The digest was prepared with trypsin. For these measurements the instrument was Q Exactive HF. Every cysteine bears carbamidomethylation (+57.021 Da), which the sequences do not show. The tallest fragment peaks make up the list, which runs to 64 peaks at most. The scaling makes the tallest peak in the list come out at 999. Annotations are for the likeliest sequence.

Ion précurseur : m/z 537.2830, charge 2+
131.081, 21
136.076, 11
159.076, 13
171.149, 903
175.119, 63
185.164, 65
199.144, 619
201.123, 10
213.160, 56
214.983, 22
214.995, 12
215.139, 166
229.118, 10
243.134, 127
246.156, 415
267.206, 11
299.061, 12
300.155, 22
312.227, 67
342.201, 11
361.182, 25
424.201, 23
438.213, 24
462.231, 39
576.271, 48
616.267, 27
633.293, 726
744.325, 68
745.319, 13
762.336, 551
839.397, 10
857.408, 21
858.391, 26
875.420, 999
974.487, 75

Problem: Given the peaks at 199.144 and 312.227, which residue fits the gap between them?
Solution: It works out to 113.083, which fits leucine or isoleucine (L/I) (residue mass 113.084).

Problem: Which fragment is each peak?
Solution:
- y1 +R, 175.12
- y2 +A, 246.16
- y3 +D, 361.18
- y4 +T, 462.23
- y5 +N, 576.27
- y6 +G, 633.29
- y7 +E, 762.34
- y8 +L, 875.42
- y8++, 438.21
- y9 +V, 974.49
- b2 +VV, 199.14
- b3 +L, 312.23
- y6-NH3, 616.27
- y7-H2O, 744.33
- y8-H2O, 857.41
- y8-NH3, 858.39
- a2, 171.15
- int. VL-CO, 185.16
- int. VL, 213.16
- int. LE-CO, 215.14
- int. LE, 243.13
- int. LEG, 300.16
- int. VLE, 342.20

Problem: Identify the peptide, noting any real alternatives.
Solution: VVLEGNTDAR [99%]

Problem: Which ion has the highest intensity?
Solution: mz=875.420; ion=y8; description=the last 8 residues (LEGNTDAR), charge 1+

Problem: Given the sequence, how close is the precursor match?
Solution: We calculate m/z 537.2829, so the error is +0.1 ppm.

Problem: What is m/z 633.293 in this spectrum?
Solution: The identity of the m/z 633.293 peak is y6: the last 6 residues (GNTDAR), charge 1+.

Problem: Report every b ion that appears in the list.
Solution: b2 and b3.